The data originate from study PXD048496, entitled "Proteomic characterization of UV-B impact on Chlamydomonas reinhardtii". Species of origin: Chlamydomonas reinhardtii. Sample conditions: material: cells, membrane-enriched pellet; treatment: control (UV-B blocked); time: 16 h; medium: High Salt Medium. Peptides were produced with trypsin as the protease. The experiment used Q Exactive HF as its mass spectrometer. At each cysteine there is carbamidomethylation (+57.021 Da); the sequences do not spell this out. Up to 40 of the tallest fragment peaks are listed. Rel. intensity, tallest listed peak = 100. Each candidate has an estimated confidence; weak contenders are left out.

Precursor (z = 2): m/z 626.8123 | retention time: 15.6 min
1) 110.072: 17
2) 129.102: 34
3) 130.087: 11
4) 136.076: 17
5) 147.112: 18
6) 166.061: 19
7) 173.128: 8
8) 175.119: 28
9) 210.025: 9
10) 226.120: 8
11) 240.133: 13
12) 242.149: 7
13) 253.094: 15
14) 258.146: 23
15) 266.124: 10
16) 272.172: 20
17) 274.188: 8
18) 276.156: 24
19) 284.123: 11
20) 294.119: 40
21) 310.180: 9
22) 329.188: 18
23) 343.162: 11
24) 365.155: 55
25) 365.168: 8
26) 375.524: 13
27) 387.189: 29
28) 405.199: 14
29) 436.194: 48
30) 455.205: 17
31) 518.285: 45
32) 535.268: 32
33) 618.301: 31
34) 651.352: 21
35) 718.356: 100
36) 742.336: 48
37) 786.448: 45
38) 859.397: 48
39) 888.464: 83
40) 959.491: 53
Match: (+27.99)-HQAAVAELEEK 0.90
Chemical formula: C53H85N15O20 | Monoisotopic mass: 1251.6095 Da | Mass error: +0.4 ppm | Explained intensity: 65% | Bonds covered: 9 of 10 | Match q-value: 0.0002 | Protein: 60S ribosomal protein L13a (CHLRE_12g532550v5, A0A2K3D4X3)
Peak labels: 718.356 = y6, 888.464 = y8, 365.155 = b3, 959.491 = y9, 436.194 = b4, 518.285 = y4, 294.119 = b2, 129.102 = y1-H2O, 535.268 = b5, 618.301 = prec-NH3²⁺, 387.189 = y3-H2O, 276.156 = y2, 258.146 = y2-H2O, 166.061 = b1, 147.112 = y1, 110.072 = immonium H, 405.199 = y3, 130.087 = y1-NH3, 266.124 = a2, 242.149 = AAV internal